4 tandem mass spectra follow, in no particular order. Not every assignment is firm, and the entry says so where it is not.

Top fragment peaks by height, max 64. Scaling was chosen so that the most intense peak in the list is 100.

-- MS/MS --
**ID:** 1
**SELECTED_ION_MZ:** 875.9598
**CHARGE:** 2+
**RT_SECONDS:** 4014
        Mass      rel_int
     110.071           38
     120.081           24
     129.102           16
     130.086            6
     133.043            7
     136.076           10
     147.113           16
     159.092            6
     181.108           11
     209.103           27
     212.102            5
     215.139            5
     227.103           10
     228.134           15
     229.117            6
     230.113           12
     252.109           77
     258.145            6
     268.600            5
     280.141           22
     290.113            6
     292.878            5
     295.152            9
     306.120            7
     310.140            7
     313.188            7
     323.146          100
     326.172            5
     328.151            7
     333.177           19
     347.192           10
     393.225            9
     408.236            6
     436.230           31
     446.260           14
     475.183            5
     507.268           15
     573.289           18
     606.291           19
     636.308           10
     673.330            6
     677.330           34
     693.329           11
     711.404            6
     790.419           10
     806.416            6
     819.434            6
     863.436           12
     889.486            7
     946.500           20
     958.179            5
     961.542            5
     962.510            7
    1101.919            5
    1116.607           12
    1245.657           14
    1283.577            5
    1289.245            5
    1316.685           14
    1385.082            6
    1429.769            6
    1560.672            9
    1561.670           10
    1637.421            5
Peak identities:
147.113: y1
333.177: y3
446.260: y4
606.291: y5
677.330: y6
790.419: y7
889.486: y8
946.500: y9
1116.607: y11
1245.657: y12
1316.685: y13
1429.769: y14
819.434: y16^2+
129.102: y1-H2O
130.086: y1-NH3
258.145: y2-H2O
228.134: internal-GLG
393.225: internal-HALA
110.071: H immonium
133.043: C(cam) immonium
Peptide call: [+42.0106]-AHALAEGLGVIAC[+57.0215]IGEK
Reliability: 0.90
Alternatives: n/a

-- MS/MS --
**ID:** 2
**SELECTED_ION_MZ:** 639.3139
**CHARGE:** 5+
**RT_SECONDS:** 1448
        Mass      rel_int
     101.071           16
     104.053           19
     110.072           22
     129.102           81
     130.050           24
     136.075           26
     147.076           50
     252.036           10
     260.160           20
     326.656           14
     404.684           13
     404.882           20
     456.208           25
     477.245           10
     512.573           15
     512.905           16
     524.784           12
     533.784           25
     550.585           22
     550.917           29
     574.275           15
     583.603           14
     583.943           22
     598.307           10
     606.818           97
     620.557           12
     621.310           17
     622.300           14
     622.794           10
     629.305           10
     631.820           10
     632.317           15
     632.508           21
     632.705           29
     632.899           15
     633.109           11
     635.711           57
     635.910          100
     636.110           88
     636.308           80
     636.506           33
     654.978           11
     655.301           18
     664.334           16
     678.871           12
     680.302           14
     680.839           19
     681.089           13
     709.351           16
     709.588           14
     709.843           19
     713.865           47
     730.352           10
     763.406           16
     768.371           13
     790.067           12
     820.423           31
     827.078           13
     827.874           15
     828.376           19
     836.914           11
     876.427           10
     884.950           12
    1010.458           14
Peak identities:
147.076: y1
260.160: y2
606.818: y10^2+
404.882: y10^3+
664.334: y11^2+
713.865: y12^2+
763.406: y13^2+
820.423: y14^2+
130.050: y1-NH3
598.307: y10-NH3^2+
456.208: b4-H2O
680.302: b6-H2O
404.684: b7-H2O^2+
622.794: b11-H2O^2+
635.711: prec-H2O^5+
635.910: prec-NH3^5+
101.071: Q immonium
110.072: H immonium
136.075: Y immonium
636.110: prec-NH3^5+ isotope
636.308: prec-NH3^5+ 2nd isotope
636.506: prec-NH3^5+ 3rd isotope
Peptide call: ETKN[+0.9840]SHQNKGHYQNVVDVREEHSSKLQ
Reliability: 0.45
Alternatives: ETKNSHQNKGHYQ[+0.9840]NVVDVREEHSSKLQ (0.25); ETKNSHQN[+0.9840]KGHYQNVVDVREEHSSKLQ (0.05); something else (0.25)
The peaks do not settle the modification site.

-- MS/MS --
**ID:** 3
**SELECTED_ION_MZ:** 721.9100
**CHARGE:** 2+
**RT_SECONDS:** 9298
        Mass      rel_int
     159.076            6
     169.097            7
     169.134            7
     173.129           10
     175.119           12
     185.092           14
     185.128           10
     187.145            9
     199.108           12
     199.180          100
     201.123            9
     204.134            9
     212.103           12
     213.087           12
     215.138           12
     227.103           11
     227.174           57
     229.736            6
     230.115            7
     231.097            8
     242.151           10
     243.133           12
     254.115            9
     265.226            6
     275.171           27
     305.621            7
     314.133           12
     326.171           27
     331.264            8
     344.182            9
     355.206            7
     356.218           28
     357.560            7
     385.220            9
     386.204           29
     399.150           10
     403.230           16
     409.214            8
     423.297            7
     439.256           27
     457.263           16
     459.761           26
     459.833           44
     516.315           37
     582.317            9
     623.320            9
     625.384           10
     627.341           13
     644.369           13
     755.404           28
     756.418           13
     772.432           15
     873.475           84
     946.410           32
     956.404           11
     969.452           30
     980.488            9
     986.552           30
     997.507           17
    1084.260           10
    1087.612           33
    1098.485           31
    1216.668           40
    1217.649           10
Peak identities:
204.134: y2
275.171: y3
403.230: y4
516.315: y5
644.369: y6
772.432: y7
873.475: y8
986.552: y9
1087.612: y10
1216.668: y11
227.174: b2
356.218: b3
457.263: b4
385.220: y4-H2O
386.204: y4-NH3
627.341: y6-NH3
755.404: y7-NH3
439.256: b4-H2O
199.180: a2
187.145: internal-TL-CO
212.103: internal-TQ-H2O
213.087: internal-ET-H2O
215.138: internal-TL
230.115: internal-TQ
231.097: internal-ET
242.151: internal-QL
243.133: internal-IE
326.171: internal-IET-H2O
344.182: internal-IET
Peptide call: IIETLTQQLQAKG
Reliability: 0.90
Alternatives: n/a

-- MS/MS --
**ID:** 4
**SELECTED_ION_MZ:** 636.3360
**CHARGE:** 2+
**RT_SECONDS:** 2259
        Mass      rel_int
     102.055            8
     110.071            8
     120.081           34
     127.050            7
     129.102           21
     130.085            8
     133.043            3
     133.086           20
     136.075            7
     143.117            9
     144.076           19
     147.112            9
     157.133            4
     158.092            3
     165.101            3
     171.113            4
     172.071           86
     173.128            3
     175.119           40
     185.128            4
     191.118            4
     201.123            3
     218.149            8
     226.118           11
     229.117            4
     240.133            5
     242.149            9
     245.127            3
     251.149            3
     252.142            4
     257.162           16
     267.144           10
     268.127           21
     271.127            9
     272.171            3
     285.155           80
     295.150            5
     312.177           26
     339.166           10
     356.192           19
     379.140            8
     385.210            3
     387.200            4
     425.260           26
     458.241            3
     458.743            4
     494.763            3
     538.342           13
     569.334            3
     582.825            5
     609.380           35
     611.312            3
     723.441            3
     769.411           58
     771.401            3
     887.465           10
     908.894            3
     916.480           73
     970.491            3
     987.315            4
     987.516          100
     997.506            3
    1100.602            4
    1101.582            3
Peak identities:
175.119: y1
312.177: y2
425.260: y3
538.342: y4
609.380: y5
769.411: y6
385.210: y6^2+
916.480: y7
458.743: y7^2+
987.516: y8
1100.602: y9
172.071: b2
285.155: b3
356.192: b4
158.092: y1-NH3
295.150: y2-NH3
970.491: y8-NH3
267.144: b3-H2O
268.127: b3-NH3
339.166: b4-NH3
144.076: a2
257.162: a3
143.117: internal-GL-CO
157.133: internal-LA-CO
171.113: internal-GL
185.128: internal-LA
242.149: internal-GLA
251.149: internal-LH
379.140: internal-AFC[+57.0215]
458.241: internal-C[+57.0215]AIL
110.071: H immonium
120.081: F immonium
133.043: C(cam) immonium
Peptide call: NGLAFC[+57.0215]AILHR
Reliability: 0.99
Alternatives: n/a

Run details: The biological material was derived from Homo sapiens. Fragmentation type: HCD.